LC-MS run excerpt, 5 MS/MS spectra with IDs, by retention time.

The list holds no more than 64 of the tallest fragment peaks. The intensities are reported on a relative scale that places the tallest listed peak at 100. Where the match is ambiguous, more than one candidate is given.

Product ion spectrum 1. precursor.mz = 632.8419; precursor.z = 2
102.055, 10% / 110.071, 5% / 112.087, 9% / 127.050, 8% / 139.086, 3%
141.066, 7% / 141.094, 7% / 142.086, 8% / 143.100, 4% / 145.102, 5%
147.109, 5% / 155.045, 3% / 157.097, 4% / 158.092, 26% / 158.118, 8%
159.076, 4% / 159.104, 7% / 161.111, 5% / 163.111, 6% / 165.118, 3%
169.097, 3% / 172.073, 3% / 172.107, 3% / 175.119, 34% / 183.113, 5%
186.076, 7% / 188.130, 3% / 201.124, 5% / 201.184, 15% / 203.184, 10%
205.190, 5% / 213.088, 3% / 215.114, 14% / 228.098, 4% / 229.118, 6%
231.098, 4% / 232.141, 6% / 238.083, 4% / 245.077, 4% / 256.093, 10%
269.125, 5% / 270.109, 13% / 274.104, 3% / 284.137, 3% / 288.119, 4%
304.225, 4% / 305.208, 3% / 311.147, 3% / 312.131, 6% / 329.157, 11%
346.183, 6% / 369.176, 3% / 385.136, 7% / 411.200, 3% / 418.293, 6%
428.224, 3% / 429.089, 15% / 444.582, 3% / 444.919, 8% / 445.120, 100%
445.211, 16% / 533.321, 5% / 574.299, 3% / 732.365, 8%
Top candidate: (itraq8)-LDGTEVNGR
Confidence: firm, 99%
Other possibilities: none found
Monoisotopic mass: 1263.6726 Da; Precursor mass error: -2.6 ppm; Share of listed intensity explained: 33%; Protein match: Serine and arginine rich splicing factor 4 (Srsf4, G3V798)
Labelled peaks:
175.119: y1+
232.141: y2+
346.183: y3+
574.299: y5+
732.365: y7+
418.293: b1+
533.321: b2+
158.092: y1-NH3+
215.114: y2-NH3+
329.157: y3-NH3+
428.224: y4-NH3+
256.093: int(DGT-H2O)
270.109: int(GTE-H2O)
274.104: int(DGT)
288.119: int(GTE)
102.055: E immonium
112.087: R-NH3 immonium
305.208: cleaved tag

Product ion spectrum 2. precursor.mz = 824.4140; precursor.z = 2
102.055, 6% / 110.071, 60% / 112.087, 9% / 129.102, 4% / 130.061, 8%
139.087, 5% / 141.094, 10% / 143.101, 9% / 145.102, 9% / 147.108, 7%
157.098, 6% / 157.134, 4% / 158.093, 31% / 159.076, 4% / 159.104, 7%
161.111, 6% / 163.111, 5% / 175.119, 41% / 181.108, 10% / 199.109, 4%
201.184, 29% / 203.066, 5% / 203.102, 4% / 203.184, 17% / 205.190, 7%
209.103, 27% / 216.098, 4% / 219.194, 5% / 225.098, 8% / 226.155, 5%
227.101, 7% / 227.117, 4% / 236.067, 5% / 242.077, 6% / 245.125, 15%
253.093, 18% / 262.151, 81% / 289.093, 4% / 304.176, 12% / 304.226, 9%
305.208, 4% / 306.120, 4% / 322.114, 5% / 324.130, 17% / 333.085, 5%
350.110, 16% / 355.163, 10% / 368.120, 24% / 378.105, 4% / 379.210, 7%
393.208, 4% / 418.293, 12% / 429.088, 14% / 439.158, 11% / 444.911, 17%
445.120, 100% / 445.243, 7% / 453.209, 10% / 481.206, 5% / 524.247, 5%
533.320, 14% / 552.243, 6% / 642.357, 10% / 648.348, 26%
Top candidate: (itraq8)-LDDHAITGGSDSR
Confidence: good, 90%
Other possibilities: none found
Monoisotopic mass: 1646.8167 Da; Precursor mass error: -2.0 ppm; Share of listed intensity explained: 41%; Protein match: Transducin beta-like protein 3 (Tbl3, Q5U2W5)
Labelled peaks:
175.119: y1+
262.151: y2+
418.293: b1+
533.320: b2+
648.348: b3+
158.093: y1-NH3+
245.125: y2-NH3+
216.098: int(TGG)
324.130: int(DHA)
368.120: int(DDH)
439.158: int(DDHA)
110.071: H immonium
112.087: R-NH3 immonium
305.208: cleaved tag

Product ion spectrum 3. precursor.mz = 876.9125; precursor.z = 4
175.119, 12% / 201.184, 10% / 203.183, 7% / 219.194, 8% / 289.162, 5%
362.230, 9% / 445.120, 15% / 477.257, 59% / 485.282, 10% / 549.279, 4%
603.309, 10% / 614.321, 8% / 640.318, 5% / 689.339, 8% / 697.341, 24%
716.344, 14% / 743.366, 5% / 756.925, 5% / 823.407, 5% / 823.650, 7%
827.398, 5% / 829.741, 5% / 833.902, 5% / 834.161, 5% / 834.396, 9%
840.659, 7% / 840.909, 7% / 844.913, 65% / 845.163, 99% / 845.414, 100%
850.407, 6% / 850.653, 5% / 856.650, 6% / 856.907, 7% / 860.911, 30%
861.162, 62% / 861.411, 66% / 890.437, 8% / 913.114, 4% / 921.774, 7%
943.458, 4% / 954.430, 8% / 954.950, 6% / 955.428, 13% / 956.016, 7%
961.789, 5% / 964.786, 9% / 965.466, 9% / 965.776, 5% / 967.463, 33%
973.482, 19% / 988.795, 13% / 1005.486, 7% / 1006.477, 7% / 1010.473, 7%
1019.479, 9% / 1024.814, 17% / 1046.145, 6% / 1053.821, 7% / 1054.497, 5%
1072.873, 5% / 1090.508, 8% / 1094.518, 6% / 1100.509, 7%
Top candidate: (itraq8)-GDYGPPGREM(ox)DTARTPLSEAEFEEIM(ox)NR
Confidence: good, 90%
Other possibilities: none found
Monoisotopic mass: 3503.6240 Da; Precursor mass error: -0.9 ppm; Share of listed intensity explained: 39%; Protein match: Cleavage and polyadenylation specificity factor subunit 6 (Cpsf6, A6IGS9)
Labelled peaks:
175.119: y1+
289.162: y2+
549.279: y4+
954.430: y7+
954.950: y16++
1005.486: y17++
362.230: b1+
477.257: b2+
640.318: b3+
697.341: b4+
834.396: b13++
485.282: y4-CH4SO+
614.321: y5-CH4SO+
743.366: y6-CH4SO+
890.437: y7-CH4SO+
1019.479: y8-CH4SO+
1090.508: y9-CH4SO+
973.482: y17-CH4SO++
1054.497: y18-NH3++
860.911: prec-CH4SO++++
861.162: prec-CH4SO++++ iso1
861.411: prec-CH4SO++++ iso2

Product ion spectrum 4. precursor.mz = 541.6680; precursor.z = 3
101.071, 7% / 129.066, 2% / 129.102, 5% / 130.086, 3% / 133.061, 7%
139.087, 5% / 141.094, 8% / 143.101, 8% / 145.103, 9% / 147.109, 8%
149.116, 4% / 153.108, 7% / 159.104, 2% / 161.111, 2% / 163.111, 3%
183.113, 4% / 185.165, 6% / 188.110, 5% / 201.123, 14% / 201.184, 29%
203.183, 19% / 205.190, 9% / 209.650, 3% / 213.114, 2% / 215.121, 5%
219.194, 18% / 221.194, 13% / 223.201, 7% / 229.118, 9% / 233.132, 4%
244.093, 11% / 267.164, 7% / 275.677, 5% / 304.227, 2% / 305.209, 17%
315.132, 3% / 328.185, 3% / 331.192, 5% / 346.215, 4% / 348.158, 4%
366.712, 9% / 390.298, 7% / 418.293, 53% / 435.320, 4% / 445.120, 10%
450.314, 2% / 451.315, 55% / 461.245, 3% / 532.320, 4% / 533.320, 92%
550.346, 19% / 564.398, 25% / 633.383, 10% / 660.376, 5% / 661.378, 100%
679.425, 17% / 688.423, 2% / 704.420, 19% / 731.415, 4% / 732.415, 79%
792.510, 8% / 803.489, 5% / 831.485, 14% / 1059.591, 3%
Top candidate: (itraq8)-LDQAVLDLK(itraq8)
Confidence: firm, 99%
Other possibilities: none found
Monoisotopic mass: 1621.9864 Da; Precursor mass error: -2.6 ppm; Share of listed intensity explained: 66%
Labelled peaks:
451.315: y1+
564.398: y2+
679.425: y3+
792.510: y4+
418.293: b1+
533.320: b2+
661.378: b3+
732.415: b4+
831.485: b5+
1059.591: b7+
390.298: a1+
633.383: a3+
704.420: a4+
803.489: a5+
201.123: int(LD-CO)
229.118: int(LD)
244.093: int(DQ)
315.132: int(DQA)
328.185: int(VLD)
101.071: Q immonium
305.209: cleaved tag

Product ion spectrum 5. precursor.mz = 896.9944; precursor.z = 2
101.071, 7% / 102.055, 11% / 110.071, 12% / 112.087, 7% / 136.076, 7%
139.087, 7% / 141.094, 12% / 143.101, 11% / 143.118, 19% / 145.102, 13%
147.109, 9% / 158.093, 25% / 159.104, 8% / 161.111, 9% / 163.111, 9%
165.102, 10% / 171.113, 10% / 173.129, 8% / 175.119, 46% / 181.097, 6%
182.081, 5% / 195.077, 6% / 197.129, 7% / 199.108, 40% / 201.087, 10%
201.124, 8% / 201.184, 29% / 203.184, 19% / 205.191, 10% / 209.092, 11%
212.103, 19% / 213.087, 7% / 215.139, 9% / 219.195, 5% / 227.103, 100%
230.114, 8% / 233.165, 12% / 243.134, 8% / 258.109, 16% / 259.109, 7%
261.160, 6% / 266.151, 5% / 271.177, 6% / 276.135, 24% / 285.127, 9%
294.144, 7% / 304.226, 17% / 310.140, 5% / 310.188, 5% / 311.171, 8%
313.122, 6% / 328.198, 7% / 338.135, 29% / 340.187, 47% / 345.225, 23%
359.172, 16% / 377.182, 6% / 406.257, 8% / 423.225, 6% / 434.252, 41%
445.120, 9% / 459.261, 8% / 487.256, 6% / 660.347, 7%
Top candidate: (itraq8)-EPELFQTVAEGLR
Confidence: good, 90%
Other possibilities: none found
Monoisotopic mass: 1791.9674 Da; Precursor mass error: +3.8 ppm; Share of listed intensity explained: 21%; Protein match: EH domain-containing protein 1 (Ehd1, Q641Z6)
Labelled peaks:
175.119: y1+
345.225: y3+
434.252: b1+
660.347: b3+
158.093: y1-NH3+
271.177: y2-NH3+
328.198: y3-NH3+
406.257: a1+
101.071: Q immonium
102.055: E immonium
112.087: R-NH3 immonium

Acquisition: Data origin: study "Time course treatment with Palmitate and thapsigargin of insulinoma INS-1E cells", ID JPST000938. The sample was taken from Rattus rattus. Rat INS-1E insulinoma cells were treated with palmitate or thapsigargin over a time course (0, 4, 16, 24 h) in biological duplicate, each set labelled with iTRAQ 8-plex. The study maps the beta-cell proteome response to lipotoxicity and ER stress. Sample conditions: material: INS-1E insulinoma cells; strain: INS-1E. Proteins were digested with trypsin. Recorded with HCD fragmentation (instrument: LTQ Orbitrap Velos).